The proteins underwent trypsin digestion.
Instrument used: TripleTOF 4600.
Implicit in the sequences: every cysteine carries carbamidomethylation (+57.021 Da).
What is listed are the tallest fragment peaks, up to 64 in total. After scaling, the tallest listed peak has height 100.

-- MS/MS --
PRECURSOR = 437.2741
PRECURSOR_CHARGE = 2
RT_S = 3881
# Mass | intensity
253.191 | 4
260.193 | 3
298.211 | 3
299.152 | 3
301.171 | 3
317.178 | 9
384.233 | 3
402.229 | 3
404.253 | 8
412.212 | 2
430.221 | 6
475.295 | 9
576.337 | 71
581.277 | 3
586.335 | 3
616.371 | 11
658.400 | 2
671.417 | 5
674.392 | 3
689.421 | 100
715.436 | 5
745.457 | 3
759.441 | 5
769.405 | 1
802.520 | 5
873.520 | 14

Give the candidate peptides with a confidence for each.
ALITASGLK - 0.99

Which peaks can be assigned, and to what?
y2 (260.193) | b3 (298.211) | y4 (404.253) | y5 (475.295) | y6 (576.337) | y7-H2O (671.417) | y7 (689.421)